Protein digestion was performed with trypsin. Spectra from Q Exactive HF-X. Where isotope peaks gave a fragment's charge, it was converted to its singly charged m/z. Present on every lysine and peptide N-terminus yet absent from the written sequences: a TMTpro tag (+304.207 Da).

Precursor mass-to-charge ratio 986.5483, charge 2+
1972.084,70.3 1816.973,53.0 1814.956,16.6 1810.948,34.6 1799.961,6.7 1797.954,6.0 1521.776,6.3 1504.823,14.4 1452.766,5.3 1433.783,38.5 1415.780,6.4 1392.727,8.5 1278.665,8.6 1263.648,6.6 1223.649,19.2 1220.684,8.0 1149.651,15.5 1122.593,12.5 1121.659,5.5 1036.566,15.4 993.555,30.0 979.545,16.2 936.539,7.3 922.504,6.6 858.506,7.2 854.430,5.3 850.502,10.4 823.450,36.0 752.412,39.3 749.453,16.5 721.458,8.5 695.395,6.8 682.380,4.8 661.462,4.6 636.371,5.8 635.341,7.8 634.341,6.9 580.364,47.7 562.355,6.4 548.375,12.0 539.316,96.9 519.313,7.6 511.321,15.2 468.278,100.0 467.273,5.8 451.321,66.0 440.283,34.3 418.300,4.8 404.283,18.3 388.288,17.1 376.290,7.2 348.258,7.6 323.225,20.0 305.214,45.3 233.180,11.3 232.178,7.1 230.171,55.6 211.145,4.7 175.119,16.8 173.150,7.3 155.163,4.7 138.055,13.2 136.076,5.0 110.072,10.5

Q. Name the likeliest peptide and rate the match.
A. YAPLTEGLAGDEK (0.99)

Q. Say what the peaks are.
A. {"b1": 468.278, "b2": 539.316, "precursor": 1972.084, "y1": 451.321, "y2": 580.364, "whole tag": 305.214, "y4": 752.412, "y11": 1433.783, "y5": 823.450, "a1": 440.283, "y7": 993.555, "y9": 1223.649, "b4": 749.453, "b6": 979.545, "b8": 1149.651, "b7": 1036.566, "a2": 511.321, "y12": 1504.823, "y8": 1122.593, "b5": 850.502, "a4": 721.458, "b11": 1392.727, "b9": 1220.684, "y6": 936.539, "y3": 695.395, "y11-H2O": 1415.780, "y2-H2O": 562.355, "b12": 1521.776, "b3": 636.371, "a8": 1121.659, "imm(Y)": 136.076, "int. PL": 211.145}

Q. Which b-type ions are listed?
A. b1, b2, b3, b4, b5, b6, b7, b8, b9, b11 and b12.

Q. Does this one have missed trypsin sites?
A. None were missed.

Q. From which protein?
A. Collagen alpha-1(XIV) chain (COL14A1, Q05707), residues 476 to 488.

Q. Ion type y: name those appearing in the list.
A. y1, y2, y3, y4, y5, y6, y7, y8, y9, y11 and y12.